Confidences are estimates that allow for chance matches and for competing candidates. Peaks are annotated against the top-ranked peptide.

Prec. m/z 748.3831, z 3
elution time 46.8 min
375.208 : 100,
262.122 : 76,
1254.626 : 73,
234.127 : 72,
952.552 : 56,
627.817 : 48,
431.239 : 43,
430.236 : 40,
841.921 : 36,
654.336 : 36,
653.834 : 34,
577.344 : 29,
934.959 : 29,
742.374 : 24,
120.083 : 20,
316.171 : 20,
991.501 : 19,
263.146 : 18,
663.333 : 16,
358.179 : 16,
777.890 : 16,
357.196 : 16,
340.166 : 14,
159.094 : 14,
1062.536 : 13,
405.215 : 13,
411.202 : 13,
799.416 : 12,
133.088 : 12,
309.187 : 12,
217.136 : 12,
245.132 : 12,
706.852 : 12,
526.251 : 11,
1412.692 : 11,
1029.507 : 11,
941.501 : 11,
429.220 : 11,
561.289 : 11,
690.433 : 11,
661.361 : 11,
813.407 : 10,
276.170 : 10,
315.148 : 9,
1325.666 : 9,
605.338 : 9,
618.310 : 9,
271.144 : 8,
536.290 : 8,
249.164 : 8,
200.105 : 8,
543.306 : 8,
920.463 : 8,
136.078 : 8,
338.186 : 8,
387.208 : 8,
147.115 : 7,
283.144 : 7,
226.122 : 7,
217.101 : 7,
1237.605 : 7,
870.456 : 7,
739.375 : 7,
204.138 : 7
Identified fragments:
| m/z | ion |
|---|---|
| 147.115 | y1+ |
| 204.138 | y2+ |
| 405.215 | y4+ |
| 605.338 | y6+ |
| 799.416 | y8+ |
| 1029.507 | y10+ |
| 1254.626 | y12+ |
| 627.817 | y12++ |
| 1325.666 | y13+ |
| 663.333 | y13++ |
| 1412.692 | y14+ |
| 706.852 | y14++ |
| 742.374 | y15++ |
| 777.890 | y16++ |
| 813.407 | y17++ |
| 841.921 | y18++ |
| 934.959 | y19++ |
| 991.501 | y20++ |
| 262.122 | b2+ |
| 375.208 | b3+ |
| 561.289 | b4+ |
| 618.310 | b5+ |
| 387.208 | y4-H2O+ |
| 1237.605 | y12-NH3+ |
| 654.336 | y13-H2O++ |
| 357.196 | b3-H2O+ |
| 358.179 | b3-NH3+ |
| 234.127 | a2+ |
| 200.105 | GAA internal |
| 226.122 | PQ internal |
| 271.144 | GAAA internal |
| 315.148 | WGA internal |
| 338.186 | HSL internal |
| 120.083 | immonium F |
| 159.094 | immonium W |
Candidate sequences:
- NFLWGAAASAPQTEGHSLSNGK	fairly high, 90%
Mass error: +22.6 ppm
Backbone bonds with an ion: 15 of 21
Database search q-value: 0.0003
Measured neutral mass: 2242.127 Da

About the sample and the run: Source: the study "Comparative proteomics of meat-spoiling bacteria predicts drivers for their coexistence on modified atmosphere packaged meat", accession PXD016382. Digestion of the proteins employed trypsin. The peptide ions were fragmented by HCD; the mass spectrometer was Q Exactive HF-X.